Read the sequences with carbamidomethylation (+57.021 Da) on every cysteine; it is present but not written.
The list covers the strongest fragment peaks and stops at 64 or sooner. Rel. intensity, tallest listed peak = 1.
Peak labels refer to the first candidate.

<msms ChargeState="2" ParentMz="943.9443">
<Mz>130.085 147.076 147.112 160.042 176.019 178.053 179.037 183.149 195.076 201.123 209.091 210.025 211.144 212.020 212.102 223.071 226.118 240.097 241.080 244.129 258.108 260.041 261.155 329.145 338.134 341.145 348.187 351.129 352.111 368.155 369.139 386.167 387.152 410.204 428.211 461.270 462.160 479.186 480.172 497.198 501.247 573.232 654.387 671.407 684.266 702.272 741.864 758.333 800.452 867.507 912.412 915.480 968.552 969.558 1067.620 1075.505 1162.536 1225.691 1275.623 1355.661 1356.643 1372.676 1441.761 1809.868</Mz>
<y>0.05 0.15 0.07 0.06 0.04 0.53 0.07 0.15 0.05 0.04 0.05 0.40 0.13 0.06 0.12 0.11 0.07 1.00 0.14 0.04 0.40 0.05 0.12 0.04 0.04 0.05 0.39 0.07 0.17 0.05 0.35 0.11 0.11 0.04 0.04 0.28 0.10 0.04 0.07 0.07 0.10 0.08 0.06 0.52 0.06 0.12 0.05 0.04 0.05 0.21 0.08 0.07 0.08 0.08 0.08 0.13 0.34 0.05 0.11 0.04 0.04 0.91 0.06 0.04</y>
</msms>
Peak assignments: 147.112: y1; 261.155: y2; 348.187: y3; 461.270: y4; 671.407: y6; 800.452: y7; 915.480: y8; 1075.505: y9; 1162.536: y10; 1275.623: y11; 1372.676: y12; 258.108: b2; 387.152: b3; 130.085: y1-NH3; 244.129: y2-NH3; 654.387: y6-NH3; 741.864: y13-H2O^2+; 240.097: b2-H2O; 241.080: b2-NH3; 369.139: b3-H2O; 497.198: b4-H2O; 183.149: internal PL-CO; 201.123: internal LS; 211.144: internal PL; 226.118: internal QP; 368.155: internal QEQ-H2O; 386.167: internal QEQ; 573.232: internal PLSCD; 702.272: internal PLSCDE
Best hit: EQEQPLSCDEPILSNK - 99%
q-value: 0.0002
Protein match: Phosphatidylethanolamine-binding protein 1 (Pebp1, P70296)
Measured neutral mass: 1885.874 Da
Cleavage: one end was not made by the enzyme
Residues whose order the peaks leave open: E1-Q2, P11-I12

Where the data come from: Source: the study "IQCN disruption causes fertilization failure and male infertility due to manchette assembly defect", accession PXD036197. Source species: Mus musculus. The study examines how loss of the IQ-motif protein IQCN causes sperm head defects and fertilization failure. Calmodulin was immunoprecipitated from testes of wild-type and Iqcn knockout mice (two per group) and co-precipitated proteins were quantified label-free by LC-MS to find calmodulin-binding proteins altered by IQCN loss. Sample conditions: strain: C57BL/6J; material: testis; time: 8 weeks of age; extract: calmodulin immunoprecipitation eluate. Digestion of the proteins employed trypsin. The instrument used was Q Exactive HF. Charge deconvolution was applied to those fragments whose charge was readable.